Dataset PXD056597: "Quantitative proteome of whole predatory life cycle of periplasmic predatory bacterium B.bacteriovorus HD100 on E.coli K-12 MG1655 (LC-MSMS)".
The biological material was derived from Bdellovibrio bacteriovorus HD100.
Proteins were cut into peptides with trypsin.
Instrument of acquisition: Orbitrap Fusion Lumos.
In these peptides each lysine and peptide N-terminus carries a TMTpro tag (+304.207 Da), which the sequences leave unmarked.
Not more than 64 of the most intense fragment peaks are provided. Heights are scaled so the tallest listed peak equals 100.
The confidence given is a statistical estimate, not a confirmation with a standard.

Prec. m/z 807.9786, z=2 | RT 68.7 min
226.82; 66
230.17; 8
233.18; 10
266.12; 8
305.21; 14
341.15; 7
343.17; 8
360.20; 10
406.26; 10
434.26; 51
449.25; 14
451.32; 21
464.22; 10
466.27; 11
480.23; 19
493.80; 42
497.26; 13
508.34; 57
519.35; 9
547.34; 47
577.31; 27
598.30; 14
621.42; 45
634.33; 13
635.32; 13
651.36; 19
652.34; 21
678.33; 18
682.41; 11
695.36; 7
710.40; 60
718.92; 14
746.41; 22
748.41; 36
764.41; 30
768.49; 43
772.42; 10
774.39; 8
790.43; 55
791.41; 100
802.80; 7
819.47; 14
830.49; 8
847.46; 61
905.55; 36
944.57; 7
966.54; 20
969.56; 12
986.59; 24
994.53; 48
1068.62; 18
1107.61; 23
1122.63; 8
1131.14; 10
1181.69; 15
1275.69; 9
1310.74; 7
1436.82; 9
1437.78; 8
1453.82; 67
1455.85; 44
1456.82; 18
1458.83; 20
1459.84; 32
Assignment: EIYHFIGK, possible, 50%; ELYHFIGK, possible, 50%
The I/L forms fit the peaks equally well.
What each peak is for the first candidate: 305.21: tag ion; 406.26: a1; 434.26: b1; 451.32: y1; 508.34: y2; 519.35: a2; 547.34: b2; 621.42: y3; 682.41: a3; 710.40: b3; 768.49: y4; 819.47: a4; 847.46: b4; 905.55: y5; 966.54: a5; 994.53: b5; 1068.62: y6; 1107.61: b6; 1181.69: y7